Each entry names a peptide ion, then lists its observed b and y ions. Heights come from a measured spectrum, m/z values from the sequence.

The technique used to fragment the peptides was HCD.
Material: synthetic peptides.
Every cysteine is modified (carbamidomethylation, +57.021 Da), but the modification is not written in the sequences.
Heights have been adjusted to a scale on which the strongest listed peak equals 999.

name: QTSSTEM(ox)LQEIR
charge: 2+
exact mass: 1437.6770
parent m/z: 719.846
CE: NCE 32
m/z & intensity & Annotation \\
175.119 & 669 & y1 \\
230.114 & 549 & b2 \\
288.203 & 999 & y2 \\
317.146 & 80 & b3 \\
403.215 & 40 & y6²⁺ \\
404.178 & 30 & b4 \\
417.246 & 739 & y3 \\
467.737 & 30 & y7²⁺ \\
505.225 & 20 & b5 \\
518.261 & 50 & y8²⁺ \\
545.304 & 919 & y4 \\
561.777 & 20 & y9²⁺ \\
605.293 & 20 & y10²⁺ \\
634.268 & 10 & b6 \\
655.816 & 20 & y11²⁺ \\
658.388 & 809 & y5 \\
781.303 & 20 & b7 \\
805.424 & 679 & y6 \\
934.466 & 589 & y7 \\
1035.514 & 410 & y8 \\
1122.546 & 360 & y9 \\
1209.578 & 749 & y10 \\
1310.626 & 110 & y11 \\

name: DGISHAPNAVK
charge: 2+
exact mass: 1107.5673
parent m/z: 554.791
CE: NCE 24
m/z & intensity & Annotation \\
147.113 & 549 & y1 \\
173.056 & 20 & b2 \\
246.181 & 170 & y2 \\
286.140 & 130 & b3 \\
317.218 & 50 & y3 \\
368.709 & 220 & y7²⁺ \\
373.172 & 190 & b4 \\
396.685 & 20 & b8²⁺ \\
412.225 & 999 & y8²⁺ \\
431.261 & 30 & y4 \\
432.204 & 290 & b9²⁺ \\
468.767 & 220 & y9²⁺ \\
481.738 & 70 & b10²⁺ \\
497.277 & 809 & y10²⁺ \\
510.231 & 400 & b5 \\
528.314 & 639 & y5 \\
581.268 & 589 & b6 \\
599.351 & 749 & y6 \\
736.410 & 539 & y7 \\
792.363 & 80 & b8 \\
823.442 & 629 & y8 \\
863.401 & 470 & b9 \\
962.469 & 669 & b10 \\

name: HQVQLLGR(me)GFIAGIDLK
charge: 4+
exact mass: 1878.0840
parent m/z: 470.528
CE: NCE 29
m/z & intensity & Annotation \\
147.113 & 180 & y1 \\
247.130 & 170 & b4²⁺ \\
260.197 & 460 & y2 \\
266.125 & 280 & b2 \\
303.672 & 20 & b5²⁺ \\
308.687 & 20 & y6²⁺ \\
365.193 & 240 & b3 \\
375.224 & 170 & y3 \\
488.308 & 70 & y4 \\
493.252 & 410 & b4 \\
502.293 & 100 & b9²⁺ \\
545.329 & 480 & y5 \\
575.828 & 999 & b10²⁺ \\
580.843 & 480 & y11²⁺ \\
581.349 & 200 & y16³⁺ \\
606.336 & 230 & b5 \\
616.366 & 360 & y6 \\
632.370 & 340 & b11²⁺ \\
637.385 & 559 & y12²⁺ \\
667.888 & 20 & b12²⁺ \\
693.927 & 310 & y13²⁺ \\
696.399 & 50 & b13²⁺ \\
729.451 & 20 & y7 \\

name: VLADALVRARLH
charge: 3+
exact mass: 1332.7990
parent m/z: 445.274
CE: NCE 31
m/z & intensity & Annotation \\
156.077 & 60 & y1 \\
213.160 & 90 & b2 \\
269.161 & 10 & y2 \\
468.299 & 240 & y8²⁺ \\
496.299 & 10 & y4 \\
525.812 & 100 & y9²⁺ \\
561.331 & 999 & y10²⁺ \\
617.873 & 470 & y11²⁺ \\

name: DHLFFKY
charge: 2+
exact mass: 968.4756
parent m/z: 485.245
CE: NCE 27
m/z & intensity & Annotation \\
182.081 & 609 & y1 \\
253.093 & 999 & b2 \\
310.176 & 240 & y2 \\
366.177 & 569 & b3 \\
394.708 & 70 & b6²⁺ \\
427.732 & 180 & y6²⁺ \\
457.245 & 140 & y3 \\
513.246 & 559 & b4 \\
604.313 & 240 & y4 \\
660.314 & 490 & b5 \\
717.397 & 370 & y5 \\
788.409 & 100 & b6 \\

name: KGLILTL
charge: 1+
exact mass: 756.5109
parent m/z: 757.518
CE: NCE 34
m/z & intensity & Annotation \\
186.124 & 60 & b2 \\
233.150 & 100 & y2 \\
299.208 & 420 & b3 \\
346.234 & 30 & y3 \\
412.292 & 999 & b4 \\
525.376 & 529 & b5 \\
626.424 & 190 & b6 \\